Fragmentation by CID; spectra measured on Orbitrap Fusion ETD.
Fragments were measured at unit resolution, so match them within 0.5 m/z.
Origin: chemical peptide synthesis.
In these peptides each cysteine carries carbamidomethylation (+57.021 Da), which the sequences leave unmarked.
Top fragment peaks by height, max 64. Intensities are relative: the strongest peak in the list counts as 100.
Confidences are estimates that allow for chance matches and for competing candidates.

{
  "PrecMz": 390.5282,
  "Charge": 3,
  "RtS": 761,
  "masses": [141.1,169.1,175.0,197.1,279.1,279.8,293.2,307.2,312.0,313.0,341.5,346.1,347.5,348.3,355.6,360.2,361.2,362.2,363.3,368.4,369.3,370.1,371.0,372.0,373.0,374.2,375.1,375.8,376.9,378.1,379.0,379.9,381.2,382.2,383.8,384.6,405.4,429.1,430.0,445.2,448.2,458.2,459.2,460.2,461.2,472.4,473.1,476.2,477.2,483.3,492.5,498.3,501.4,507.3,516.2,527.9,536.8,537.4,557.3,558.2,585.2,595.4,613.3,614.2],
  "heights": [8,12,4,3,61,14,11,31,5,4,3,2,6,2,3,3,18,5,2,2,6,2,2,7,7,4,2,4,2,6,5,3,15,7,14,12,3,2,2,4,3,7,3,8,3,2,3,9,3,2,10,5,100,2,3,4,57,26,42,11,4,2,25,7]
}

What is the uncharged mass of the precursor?
It is 1168.563 Da, since (m/z − 1.00728) × 3 gives that value.

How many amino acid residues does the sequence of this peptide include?
It contains 11 residues.

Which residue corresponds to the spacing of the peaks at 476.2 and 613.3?
The interval measures 137.1 and matches histidine (H), residue mass 137.1.

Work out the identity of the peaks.
- y1, 175.0
- y3, 361.2
- y4, 460.2
- y5, 557.3
- y5++, 279.1
- y9++, 501.4
- y10++, 536.8
- b2, 169.1
- b5, 476.2
- b6, 613.3
- b6++, 307.2
- y9-H2O++, 492.5
- a2, 141.1
- y3 M+1, 362.2
- y4 M+1, 461.2
- b5 M+1, 477.2
- y5 M+1, 558.2
- b6 M+1, 614.2

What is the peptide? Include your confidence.
PAGSYHPVGER [0.99]

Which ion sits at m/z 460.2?
What appears at m/z 460.2 is y4, namely the last 4 residues (VGER), charge 1+.

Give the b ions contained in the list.
b2, b5 and b6.